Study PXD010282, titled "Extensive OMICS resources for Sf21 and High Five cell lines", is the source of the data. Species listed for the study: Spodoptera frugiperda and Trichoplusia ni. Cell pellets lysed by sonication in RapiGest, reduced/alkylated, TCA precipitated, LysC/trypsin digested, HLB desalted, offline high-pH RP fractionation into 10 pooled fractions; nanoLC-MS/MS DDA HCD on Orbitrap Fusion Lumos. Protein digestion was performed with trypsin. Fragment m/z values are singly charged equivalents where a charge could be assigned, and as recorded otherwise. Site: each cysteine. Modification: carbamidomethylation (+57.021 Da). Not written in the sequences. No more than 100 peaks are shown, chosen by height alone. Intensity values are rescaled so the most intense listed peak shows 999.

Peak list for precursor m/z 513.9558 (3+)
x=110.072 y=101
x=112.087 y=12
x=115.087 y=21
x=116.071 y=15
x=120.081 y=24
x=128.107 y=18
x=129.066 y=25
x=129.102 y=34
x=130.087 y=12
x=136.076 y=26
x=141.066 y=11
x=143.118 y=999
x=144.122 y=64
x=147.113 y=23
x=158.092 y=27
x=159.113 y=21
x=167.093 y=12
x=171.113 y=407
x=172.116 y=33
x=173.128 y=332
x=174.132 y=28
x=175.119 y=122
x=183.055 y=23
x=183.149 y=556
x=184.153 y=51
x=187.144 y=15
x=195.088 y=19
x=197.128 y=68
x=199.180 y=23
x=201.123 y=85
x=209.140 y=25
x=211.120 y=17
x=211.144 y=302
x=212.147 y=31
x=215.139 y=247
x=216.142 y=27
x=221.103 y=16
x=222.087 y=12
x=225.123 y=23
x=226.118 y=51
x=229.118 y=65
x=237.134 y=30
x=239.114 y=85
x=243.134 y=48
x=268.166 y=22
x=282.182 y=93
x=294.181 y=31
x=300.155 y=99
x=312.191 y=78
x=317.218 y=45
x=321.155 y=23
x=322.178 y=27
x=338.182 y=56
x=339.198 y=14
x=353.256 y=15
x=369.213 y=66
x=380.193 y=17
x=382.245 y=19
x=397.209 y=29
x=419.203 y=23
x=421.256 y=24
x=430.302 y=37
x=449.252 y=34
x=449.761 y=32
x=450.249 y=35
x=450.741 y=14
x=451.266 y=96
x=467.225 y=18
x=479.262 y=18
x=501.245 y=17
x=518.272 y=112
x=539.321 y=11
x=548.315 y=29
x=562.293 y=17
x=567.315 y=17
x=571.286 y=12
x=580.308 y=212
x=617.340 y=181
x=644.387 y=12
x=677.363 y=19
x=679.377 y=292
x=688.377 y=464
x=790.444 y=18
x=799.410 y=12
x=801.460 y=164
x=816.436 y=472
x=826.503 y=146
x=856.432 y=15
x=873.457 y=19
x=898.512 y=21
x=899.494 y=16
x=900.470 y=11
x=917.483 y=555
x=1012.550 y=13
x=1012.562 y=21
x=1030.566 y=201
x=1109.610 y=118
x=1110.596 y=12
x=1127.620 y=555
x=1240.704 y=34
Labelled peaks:
y1: 175.119
y2: 338.182
y3: 451.266
y4: 580.308
y5: 679.377
y6: 816.436
y7: 917.483
y8: 1030.566
y9: 1127.620
y10: 1240.704
b2: 171.113
b3: 300.155
y1-NH3: 158.092
y2-NH3: 321.155
y4-H2O: 562.293
y6-NH3: 799.410
y8-H2O: 1012.562
y9-H2O: 1109.610
y9-NH3: 1110.596
a2: 143.118
int LP-CO: 183.149
int LT-CO: 187.144
int LT-H2O: 197.128
int VE-CO: 201.123
int HV-CO: 209.140
int TH-CO: 211.120
int LP: 211.144
int LT: 215.139
int TH-H2O: 221.103
int EL-H2O: 225.123
int VE: 229.118
int HV: 237.134
int TH: 239.114
int EL: 243.134
int PLT-H2O: 294.181
int PLT: 312.191
int PLTH: 449.252
int THVE: 467.225
int HVEL: 479.262
int PLTHV: 548.315
int PLTHVE: 677.363
imm(H): 110.072
imm(R-NH3): 112.087
imm(Y): 136.076
a2 iso1: 144.122
b2 iso1: 172.116
int LP-CO iso1: 184.153
int LP iso1: 212.147
int LT iso1: 216.142
Proposed peptide: AVELPLTHVELYR (secure, 99%)
Monoisotopic mass: 1538.8457 Da | Error: -0.1 ppm | Explained intensity: 72% | Bonds covered: 11 of 12 | Observed mass: 1538.846 Da | Cleavage: one end was not made by the enzyme | Order not shown by the fragments: A1-V2